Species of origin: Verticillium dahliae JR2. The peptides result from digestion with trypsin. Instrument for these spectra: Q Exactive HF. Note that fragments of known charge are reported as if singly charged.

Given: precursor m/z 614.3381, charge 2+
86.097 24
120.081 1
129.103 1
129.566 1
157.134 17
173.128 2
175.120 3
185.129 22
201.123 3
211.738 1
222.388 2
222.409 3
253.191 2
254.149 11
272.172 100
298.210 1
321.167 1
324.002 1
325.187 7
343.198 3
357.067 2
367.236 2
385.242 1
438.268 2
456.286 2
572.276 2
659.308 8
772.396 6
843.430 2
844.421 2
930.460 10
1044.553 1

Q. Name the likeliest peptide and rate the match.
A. {"LALSALSNADPR": "99%"}

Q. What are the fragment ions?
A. imm L/I (86.10), a(2) (157.13), internal-LS-CO (173.13), y(1) (175.12), b(2) (185.13), internal-LS (201.12), y(2) (272.17), b(3) (298.21), internal-ALSA (343.20), b(4)-H2O (367.24), b(4) (385.24), b(5)-H2O (438.27), b(5) (456.29), y(5) (572.28), y(6) (659.31), y(7) (772.40), y(8) (843.43), y(9) (930.46)

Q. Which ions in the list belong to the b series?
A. b2, b3, b4 and b5.